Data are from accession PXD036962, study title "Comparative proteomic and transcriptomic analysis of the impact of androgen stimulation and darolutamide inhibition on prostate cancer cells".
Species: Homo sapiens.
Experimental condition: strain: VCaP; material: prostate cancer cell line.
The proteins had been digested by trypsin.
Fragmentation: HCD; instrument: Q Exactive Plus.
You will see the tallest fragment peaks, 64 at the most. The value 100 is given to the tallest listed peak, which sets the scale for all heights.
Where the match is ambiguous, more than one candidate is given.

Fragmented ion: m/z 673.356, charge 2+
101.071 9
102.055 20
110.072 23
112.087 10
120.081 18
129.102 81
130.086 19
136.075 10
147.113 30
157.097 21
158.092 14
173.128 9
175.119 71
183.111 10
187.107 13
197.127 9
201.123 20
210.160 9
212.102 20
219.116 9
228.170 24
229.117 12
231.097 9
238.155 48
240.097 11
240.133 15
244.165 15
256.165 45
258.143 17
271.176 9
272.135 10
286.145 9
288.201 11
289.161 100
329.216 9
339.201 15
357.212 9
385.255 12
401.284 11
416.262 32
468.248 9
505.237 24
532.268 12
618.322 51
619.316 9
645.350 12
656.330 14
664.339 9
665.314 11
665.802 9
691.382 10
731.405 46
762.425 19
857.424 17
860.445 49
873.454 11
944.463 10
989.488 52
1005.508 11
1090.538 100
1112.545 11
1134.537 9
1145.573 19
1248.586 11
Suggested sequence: (fo)-KVTEELLTDNR (confidence 85%); else something unlisted (confidence 15%)
Molecular formula: C56H96N16O22 | Intensity explained: 62% | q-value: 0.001 | Source protein: Signal recognition particle subunit SRP68 (SRP68, Q9UHB9) | Organism: Homo sapiens | Order not shown by the fragments: T8-D9
Annotated peaks:
101.071 9 unassigned
102.055 20 immonium E
110.072 23 unassigned
112.087 10 immonium R-NH3
120.081 18 unassigned
129.102 81 a1
130.086 19 unassigned
136.075 10 unassigned
147.113 30 unassigned
157.097 21 b1
158.092 14 y1-NH3
173.128 9 internal-VT-CO
175.119 71 y1
183.111 10 internal-VT-H2O
187.107 13 unassigned
197.127 9 unassigned
201.123 20 internal-VT
210.160 9 unassigned
212.102 20 unassigned
219.116 9 unassigned
228.170 24 a2
229.117 12 unassigned
231.097 9 internal-TE
238.155 48 b2-H2O
240.097 11 unassigned
240.133 15 unassigned
244.165 15 unassigned
256.165 45 b2
258.143 17 unassigned
271.176 9 unassigned
272.135 10 y2-NH3
286.145 9 unassigned
288.201 11 unassigned
289.161 100 y2
329.216 9 a3
339.201 15 b3-H2O
357.212 9 b3
385.255 12 unassigned
401.284 11 unassigned
416.262 32 unassigned
468.248 9 b4-H2O
505.237 24 y4
532.268 12 unassigned
618.322 51 y5
619.316 9 unassigned
645.350 12 unassigned
656.330 14 unassigned
664.339 9 unassigned
665.314 11 unassigned
665.802 9 unassigned
691.382 10 unassigned
731.405 46 y6
762.425 19 unassigned
857.424 17 unassigned
860.445 49 y7
873.454 11 unassigned
944.463 10 unassigned
989.488 52 y8
1005.508 11 unassigned
1090.538 100 y9
1112.545 11 unassigned
1134.537 9 unassigned
1145.573 19 unassigned
1248.586 11 unassigned